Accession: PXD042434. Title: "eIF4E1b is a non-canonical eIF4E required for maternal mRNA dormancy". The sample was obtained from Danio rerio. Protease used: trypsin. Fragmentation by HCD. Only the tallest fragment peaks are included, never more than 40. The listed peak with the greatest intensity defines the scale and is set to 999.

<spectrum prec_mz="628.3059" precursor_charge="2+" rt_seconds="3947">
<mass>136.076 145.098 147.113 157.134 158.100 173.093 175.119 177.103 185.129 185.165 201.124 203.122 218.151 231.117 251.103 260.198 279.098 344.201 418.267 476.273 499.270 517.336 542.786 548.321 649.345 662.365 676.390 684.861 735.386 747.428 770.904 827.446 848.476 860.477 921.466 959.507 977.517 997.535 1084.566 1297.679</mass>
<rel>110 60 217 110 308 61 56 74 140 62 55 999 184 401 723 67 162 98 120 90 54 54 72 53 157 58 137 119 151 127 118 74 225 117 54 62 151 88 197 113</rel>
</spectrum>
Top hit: DYETASLSEIK
How sure: 99%
Explained intensity: 33%; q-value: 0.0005; Taxon: Danio rerio; Neutral mass: 1254.597 Da; Order not fixed by the main ion series: D1-Y2, S6-L7, S8-E9
Labelled peaks: a2 (251.103), y8 (848.476), y1 (147.113), b2 (279.098), y9 (977.517), y6 (676.390), y7 (747.428), imm. Y (136.076), y4 (476.273), y2 (260.198), y9-H2O (959.507)